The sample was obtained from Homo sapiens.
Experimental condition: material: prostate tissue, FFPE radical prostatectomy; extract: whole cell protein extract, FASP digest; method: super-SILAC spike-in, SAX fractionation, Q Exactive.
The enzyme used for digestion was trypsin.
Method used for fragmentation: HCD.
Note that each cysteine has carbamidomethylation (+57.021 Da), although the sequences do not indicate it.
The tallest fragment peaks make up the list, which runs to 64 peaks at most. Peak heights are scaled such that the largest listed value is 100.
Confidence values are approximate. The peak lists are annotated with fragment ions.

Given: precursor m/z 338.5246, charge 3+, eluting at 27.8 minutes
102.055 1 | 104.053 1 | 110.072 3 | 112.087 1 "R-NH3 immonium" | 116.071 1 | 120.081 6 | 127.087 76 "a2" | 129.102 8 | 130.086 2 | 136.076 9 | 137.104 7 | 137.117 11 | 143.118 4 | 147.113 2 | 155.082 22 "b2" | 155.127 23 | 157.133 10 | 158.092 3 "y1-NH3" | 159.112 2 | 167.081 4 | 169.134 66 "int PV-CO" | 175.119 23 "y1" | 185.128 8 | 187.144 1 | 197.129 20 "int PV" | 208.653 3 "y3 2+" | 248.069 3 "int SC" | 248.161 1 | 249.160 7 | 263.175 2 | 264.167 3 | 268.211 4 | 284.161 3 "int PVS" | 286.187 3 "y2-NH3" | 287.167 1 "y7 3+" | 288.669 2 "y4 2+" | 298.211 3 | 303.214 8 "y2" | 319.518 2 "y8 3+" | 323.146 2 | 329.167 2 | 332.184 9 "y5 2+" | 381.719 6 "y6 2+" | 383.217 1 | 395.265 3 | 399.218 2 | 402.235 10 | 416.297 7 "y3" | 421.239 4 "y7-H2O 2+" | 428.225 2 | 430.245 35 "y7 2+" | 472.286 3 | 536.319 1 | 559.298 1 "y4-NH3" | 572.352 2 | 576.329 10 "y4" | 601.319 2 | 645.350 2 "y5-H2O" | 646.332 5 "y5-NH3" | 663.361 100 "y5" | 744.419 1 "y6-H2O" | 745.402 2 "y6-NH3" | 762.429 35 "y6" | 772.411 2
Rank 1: GPPVSCIKR (99%)
Modified residues: only the fixed ones
Theoretical neutral mass: 1012.5488 Da
Precursor mass error: +3.1 ppm
Share of listed intensity explained: 75%
From protein: Lactotransferrin (LTF, P02788)
Protein positions: 50-58
Residues the ladder does not order: none